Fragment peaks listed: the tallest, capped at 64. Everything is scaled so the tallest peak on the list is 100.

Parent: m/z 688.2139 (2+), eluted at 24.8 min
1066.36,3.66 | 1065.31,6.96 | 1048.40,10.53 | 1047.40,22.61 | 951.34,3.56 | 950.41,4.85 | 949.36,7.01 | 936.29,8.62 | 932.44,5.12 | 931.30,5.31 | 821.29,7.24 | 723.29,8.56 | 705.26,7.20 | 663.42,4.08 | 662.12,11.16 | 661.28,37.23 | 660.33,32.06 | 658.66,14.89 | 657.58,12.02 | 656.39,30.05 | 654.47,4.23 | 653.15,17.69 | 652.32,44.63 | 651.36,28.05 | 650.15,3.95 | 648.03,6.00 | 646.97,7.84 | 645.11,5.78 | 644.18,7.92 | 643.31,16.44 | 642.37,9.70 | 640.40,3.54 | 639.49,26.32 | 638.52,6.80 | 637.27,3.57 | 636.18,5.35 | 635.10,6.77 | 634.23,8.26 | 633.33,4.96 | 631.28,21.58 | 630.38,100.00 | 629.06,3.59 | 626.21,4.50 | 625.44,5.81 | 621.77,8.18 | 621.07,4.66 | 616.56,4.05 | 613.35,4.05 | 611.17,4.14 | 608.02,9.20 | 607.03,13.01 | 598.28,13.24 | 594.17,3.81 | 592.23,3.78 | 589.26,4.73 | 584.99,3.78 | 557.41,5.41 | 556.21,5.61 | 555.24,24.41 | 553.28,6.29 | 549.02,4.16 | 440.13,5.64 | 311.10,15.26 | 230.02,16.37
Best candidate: YM(ox)EDS(ph)TY(ph)YK
Estimated confidence: toss-up, 60%
Competing matches: YM(ox)EDST(ph)Y(ph)YK, long shot, 20%; YM(ox)EDST(ph)YY(ph)K, long shot, 10%; YM(ox)EDS(ph)TYY(ph)K, long shot, 5%
The fragments leave the site open.
Precursor neutral mass: 1374.413 Da
Peak labels (best match): b2 at 311.10 | b3 at 440.13 | y3 at 553.28 | b4 at 555.24 | b4 M+1 at 556.21 | y8 2+ at 607.03 | prec-H3PO4 2+ at 639.49 | y5-H3PO4 at 723.29 | y5 at 821.29 | y6 at 936.29 | y7-H2O at 1047.40 | y7-H2O M+1 at 1048.40 | y7 at 1065.31

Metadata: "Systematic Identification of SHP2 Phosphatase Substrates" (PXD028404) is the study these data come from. The sample was taken from Homo sapiens. Experimental condition: strain: HEK293 SHP2 knockout; material: cells; genotype: SHP2 C459S/D425A substrate-trapping mutant; treatment: EGF; extract: global, PT66 phosphotyrosine antibody and PolyMAC enrichment. The proteins were cleaved with trypsin. Tandem mass spectra were obtained on LTQ Orbitrap Velos by means of CID fragmentation. Low-resolution MS/MS; allow 0.5 m/z on fragment masses.